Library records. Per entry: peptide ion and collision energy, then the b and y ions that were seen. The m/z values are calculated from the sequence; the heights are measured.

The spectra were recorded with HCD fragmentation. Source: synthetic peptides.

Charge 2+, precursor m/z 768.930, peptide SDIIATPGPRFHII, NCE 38
132.10  1.1 "y1"
203.07  22.0 "b2"
245.19  4.6 "y2"
316.15  81.1 "b3"
382.24  4.1 "y3"
429.23  14.8 "b4"
468.77  4.4 "y8++"
500.27  5.7 "b5"
519.30  1.2 "y9++"
529.31  2.0 "y4"
646.84  1.0 "b12++"
782.47  5.0 "y6"
839.49  7.3 "y7"
936.54  100.0 "y8"
1008.55  1.1 "b10"
1037.59  26.7 "y9"
1108.63  49.8 "y10"
1155.62  1.7 "b11"
1221.71  13.3 "y11"
1292.67  2.5 "b12"

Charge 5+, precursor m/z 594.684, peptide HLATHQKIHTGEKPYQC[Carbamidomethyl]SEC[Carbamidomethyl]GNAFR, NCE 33
175.12  24.9 "y1"
197.12  1.7 "y3++"
251.15  45.3 "b2"
254.14  1.7 "y4++"
280.65  3.9 "b5++"
322.19  41.7 "y2"
344.68  7.0 "b6++"
356.20  3.9 "b9+++"
362.66  13.3 "y6++"
389.88  4.8 "b10+++"
393.22  53.4 "y3"
408.73  7.1 "b7++"
423.24  6.4 "b4"
451.91  6.1 "b12+++"
465.27  6.7 "b8++"
494.60  6.5 "b13+++"
507.27  45.6 "y4"
526.95  1.7 "b14+++"
533.80  15.8 "b9++"
560.29  7.1 "b5"
564.29  100.0 "y5"
581.31  6.6 "b15+++"
584.32  5.2 "b10++"
624.00  8.1 "b16+++"
677.34  18.0 "b17+++"
677.35  18.0 "b12++"
688.35  4.5 "b6"
706.35  6.9 "b18+++"
724.32  76.4 "y6"
741.40  7.8 "b13++"
749.36  16.1 "b19+++"
816.45  2.8 "b7"
853.36  17.8 "y7"
935.49  3.8 "b16++"
940.39  8.1 "y8"
1100.42  3.6 "y9"

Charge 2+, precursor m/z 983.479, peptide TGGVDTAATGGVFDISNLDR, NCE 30
159.08  6.0 "b2"
175.12  33.4 "y1"
216.10  13.0 "b3"
290.15  10.0 "y2"
315.17  8.8 "b4"
403.23  5.1 "y3"
430.19  19.2 "b5"
517.27  7.0 "y4"
531.24  8.6 "b6"
602.28  14.1 "b7"
604.30  31.9 "y5"
673.32  11.5 "b8"
717.39  43.5 "y6"
774.36  4.6 "b9"
832.42  20.1 "y7"
979.48  46.7 "y8"
1078.55  12.5 "y9"
1135.57  33.6 "y10"
1192.60  100.0 "y11"
1293.64  83.4 "y12"
1364.68  71.6 "y13"
1435.72  31.5 "y14"
1536.77  16.4 "y15"
1651.79  16.4 "y16"

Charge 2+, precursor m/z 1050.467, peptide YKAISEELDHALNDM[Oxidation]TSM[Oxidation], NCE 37
166.05  55.3 "y1"
253.09  74.8 "y2"
292.17  100.0 "b2"
354.13  19.4 "y3"
363.20  90.0 "b3"
476.29  18.9 "b4"
629.31  6.8 "b11++"
800.39  7.3 "b14++"
1049.52  21.1 "b9"
1166.45  9.0 "y10"
1186.57  22.3 "b10"
1257.61  24.6 "b11"
1370.70  6.6 "b12"
1484.74  6.0 "b13"
1599.76  7.4 "b14"

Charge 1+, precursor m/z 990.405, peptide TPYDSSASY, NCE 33
182.08  5.5 "y1"
199.11  49.3 "b2"
269.11  14.7 "y2"
340.15  3.0 "y3"
362.17  39.1 "b3"
427.18  1.6 "y4"
477.20  100.0 "b4"
564.23  37.5 "b5"
629.24  2.3 "y6"
651.26  14.5 "b6"
722.30  13.5 "b7"
792.30  1.4 "y7"
809.33  7.8 "b8"
889.36  13.4 "y8"

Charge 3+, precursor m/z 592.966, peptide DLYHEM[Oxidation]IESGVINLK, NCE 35
147.11  100.0 "y1"
229.12  27.5 "b2"
244.17  7.3 "y4++"
260.20  29.8 "y2"
374.24  18.1 "y3"
403.16  7.1 "b6++"
487.32  21.9 "y4"
560.31  6.6 "y10++"
643.41  12.9 "y6"
658.28  14.6 "b5"
730.45  38.7 "y7"
805.32  32.9 "b6"
859.49  11.9 "y8"
918.40  13.3 "b7"

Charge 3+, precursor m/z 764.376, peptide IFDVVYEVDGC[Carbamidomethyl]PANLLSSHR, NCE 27
175.12  9.2 "y1"
261.16  37.0 "b2"
376.19  72.0 "b3"
475.26  37.7 "b4"
486.24  23.7 "y4"
497.78  13.1 "y9++"
577.79  6.5 "y10++"
599.33  16.6 "y5"
663.81  15.9 "y12++"
712.41  8.6 "y6"
713.35  26.5 "y13++"
737.39  5.3 "b6"
777.87  38.9 "y14++"
826.45  13.0 "y7"
859.40  92.9 "y15++"
908.94  64.0 "y16++"
958.47  14.1 "y17++"
994.54  60.1 "y9"
1015.98  100.0 "y18++"
1089.52  19.3 "y19++"
1154.57  7.0 "y10"
1326.62  12.8 "y12"